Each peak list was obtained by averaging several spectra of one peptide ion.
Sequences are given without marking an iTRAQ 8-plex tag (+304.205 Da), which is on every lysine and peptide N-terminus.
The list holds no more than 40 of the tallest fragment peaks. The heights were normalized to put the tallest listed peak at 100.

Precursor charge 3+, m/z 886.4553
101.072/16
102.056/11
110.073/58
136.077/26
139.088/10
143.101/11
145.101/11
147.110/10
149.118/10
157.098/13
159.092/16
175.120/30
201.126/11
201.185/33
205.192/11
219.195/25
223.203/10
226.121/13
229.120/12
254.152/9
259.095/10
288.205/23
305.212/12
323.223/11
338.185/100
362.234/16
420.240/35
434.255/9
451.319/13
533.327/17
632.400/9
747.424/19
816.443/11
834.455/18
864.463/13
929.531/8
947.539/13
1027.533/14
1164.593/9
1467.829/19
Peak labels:
101.072 → Q immonium
110.073 → H immonium
136.077 → Y immonium
175.120 → y1
201.126 → int(SL)
305.212 → intact tag
338.185 → y2
420.240 → b1
533.327 → b2
632.400 → b3
747.424 → b4
816.443 → b5-H2O
834.455 → b5
864.463 → y7
929.531 → b6-H2O
947.539 → b6
1027.533 → y8
1164.593 → y9
Candidate: DLVDSLINFGDHYQVLADYR
Match probability: 0.99
Molecular formula: C113[13C]7H181N30[15N]O37 | Theoretical neutral mass: 2656.3440 Da | Explained intensity: 58% | Residues the ladder does not order: I7-D11, Q14-D18

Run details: The origin of the sample is Escherichia coli. Method used for fragmentation: HCD.